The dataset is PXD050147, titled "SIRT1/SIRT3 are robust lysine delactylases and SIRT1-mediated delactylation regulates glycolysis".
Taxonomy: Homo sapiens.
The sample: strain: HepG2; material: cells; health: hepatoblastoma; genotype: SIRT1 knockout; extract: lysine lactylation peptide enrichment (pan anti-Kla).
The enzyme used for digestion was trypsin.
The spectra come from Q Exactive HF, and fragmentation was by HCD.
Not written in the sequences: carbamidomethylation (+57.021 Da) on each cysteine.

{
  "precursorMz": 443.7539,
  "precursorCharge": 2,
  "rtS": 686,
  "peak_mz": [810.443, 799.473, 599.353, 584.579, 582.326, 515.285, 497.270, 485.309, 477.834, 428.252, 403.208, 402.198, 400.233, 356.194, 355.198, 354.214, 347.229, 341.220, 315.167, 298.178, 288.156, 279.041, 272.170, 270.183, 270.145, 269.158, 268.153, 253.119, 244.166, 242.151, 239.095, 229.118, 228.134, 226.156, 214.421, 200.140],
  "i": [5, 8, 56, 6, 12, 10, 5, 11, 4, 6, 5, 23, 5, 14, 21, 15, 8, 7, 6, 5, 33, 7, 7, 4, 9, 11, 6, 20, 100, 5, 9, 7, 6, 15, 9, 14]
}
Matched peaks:
y2 +PK	244.17
y4 +LQ	485.31
y5 +N	599.35
y6 +K[Lactyl]	799.47
y6++	400.23
b2 +SK[Lactyl]	288.16
b3 +N	402.20
b4 +L	515.29
y2-H2O	226.16
y3-H2O	354.21
y3-NH3	355.20
y5-NH3	582.33
b2-H2O	270.15
b4-H2O	497.27
int(NL-CO)	200.14
int(NL)	228.13
int(LQ)	242.15
int(K[Lactyl]N)	315.17
int(NLQ)	356.19
int(K[Lactyl]NL)	428.25
Assignment: SK[Lactyl]NLQPK - 75%; none of these - 25%
Precursor neutral mass: 885.493 Da